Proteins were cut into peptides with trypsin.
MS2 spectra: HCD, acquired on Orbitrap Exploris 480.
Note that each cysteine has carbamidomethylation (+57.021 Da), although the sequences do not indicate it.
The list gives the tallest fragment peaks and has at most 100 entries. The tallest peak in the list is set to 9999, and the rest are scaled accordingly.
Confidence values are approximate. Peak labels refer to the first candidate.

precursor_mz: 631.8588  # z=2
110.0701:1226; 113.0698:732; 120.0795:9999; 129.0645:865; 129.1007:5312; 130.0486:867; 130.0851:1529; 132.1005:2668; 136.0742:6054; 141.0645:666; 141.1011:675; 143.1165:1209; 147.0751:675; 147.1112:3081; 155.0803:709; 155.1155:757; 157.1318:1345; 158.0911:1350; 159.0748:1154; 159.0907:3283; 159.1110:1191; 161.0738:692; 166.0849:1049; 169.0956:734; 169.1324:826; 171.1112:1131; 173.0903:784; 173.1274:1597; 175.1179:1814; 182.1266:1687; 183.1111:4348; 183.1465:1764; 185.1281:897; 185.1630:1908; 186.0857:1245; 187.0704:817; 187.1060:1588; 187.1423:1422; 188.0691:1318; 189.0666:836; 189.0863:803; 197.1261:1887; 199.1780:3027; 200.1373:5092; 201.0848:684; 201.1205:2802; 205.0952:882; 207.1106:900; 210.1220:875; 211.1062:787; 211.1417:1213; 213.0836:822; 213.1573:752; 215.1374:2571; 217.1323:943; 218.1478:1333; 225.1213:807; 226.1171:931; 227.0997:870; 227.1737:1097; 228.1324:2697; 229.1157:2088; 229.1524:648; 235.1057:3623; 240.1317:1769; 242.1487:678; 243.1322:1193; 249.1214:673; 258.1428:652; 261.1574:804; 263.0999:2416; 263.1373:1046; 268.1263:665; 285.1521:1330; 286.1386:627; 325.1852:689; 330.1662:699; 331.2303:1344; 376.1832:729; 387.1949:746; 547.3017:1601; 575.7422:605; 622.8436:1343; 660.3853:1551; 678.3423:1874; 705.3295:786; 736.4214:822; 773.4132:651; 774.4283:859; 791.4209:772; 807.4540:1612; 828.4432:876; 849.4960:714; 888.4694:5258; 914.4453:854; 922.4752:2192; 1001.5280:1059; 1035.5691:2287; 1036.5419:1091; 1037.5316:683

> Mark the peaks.
120.0795 = immonium F | 129.1007 = y1-H2O | 130.0851 = y1-NH3 | 147.1112 = y1 | 200.1373 = a2 | 201.1205 = y2-NH3 | 210.1220 = b2-H2O | 211.1062 = b2-NH3 | 218.1478 = y2 | 228.1324 = b2 | 331.2303 = y3 | 376.1832 = internal LDF | 547.3017 = y5 | 622.8436 = precursor-H2O^2+ | 660.3853 = y6 | 807.4540 = y7 | 914.4453 = b8-H2O | 922.4752 = y8 | 1035.5691 = y9

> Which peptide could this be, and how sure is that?
* QVLDFLTDLAK: 0.90

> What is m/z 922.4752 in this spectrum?
The ion at m/z 922.4752 is y8, corresponding to the last 8 residues (DFLTDLAK), charge 1+.

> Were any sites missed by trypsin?
No missed sites.

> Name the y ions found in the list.
y1, y2, y3, y5, y6, y7, y8 and y9.